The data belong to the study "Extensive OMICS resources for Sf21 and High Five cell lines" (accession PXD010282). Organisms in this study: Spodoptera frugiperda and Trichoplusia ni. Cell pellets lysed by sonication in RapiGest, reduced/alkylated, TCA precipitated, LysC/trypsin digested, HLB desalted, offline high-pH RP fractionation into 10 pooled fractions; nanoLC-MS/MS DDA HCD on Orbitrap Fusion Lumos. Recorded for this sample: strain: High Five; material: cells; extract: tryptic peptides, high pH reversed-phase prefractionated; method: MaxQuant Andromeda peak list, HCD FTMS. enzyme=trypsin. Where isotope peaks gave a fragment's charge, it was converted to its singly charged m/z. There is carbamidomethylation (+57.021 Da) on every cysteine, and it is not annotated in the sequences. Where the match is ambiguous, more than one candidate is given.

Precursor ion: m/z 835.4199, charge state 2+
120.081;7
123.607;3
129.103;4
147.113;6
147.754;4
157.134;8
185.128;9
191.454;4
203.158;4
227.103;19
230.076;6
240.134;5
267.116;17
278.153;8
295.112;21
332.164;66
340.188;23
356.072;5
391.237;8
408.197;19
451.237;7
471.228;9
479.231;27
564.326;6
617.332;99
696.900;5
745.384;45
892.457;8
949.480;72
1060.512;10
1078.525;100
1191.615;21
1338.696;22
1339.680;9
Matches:
  ALM[Oxidation]FIEGFGAPELMK, probability 0.99
Modified residues: oxidation on M3
Precursor error: -0.2 ppm
Share of listed intensity explained: 89%
Cleavages seen: 11 of 14
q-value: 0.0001
Source protein: Uncharacterized protein LOC113501666 (LOC113501666, A0A7E5WDB2)
Taxon: Trichoplusia ni
Observed mass: 1668.825 Da
Order not fixed by the main ion series: A1-L2, G9-A10, P11-E12
Peak assignments:
y1 +K	147.113
y2 +M	278.153
y3 +L	391.237
y5 +PE	617.332
y7 +GA	745.384
y8 +F	892.457
y9 +G	949.480
y10 +E	1078.525
y11 +I	1191.615
b2 +AL	185.128
b3 +M[Oxidation]	332.164
b4 +F	479.231
y1-H2O	129.103
y10-H2O	1060.512
a2	157.134
a4	451.237
internal PE	227.103
internal M[Oxidation]F-CO	267.116
internal M[Oxidation]F	295.112
internal PEL	340.188
internal LM[Oxidation]F	408.197
internal PELM	471.228
imm(F)	120.081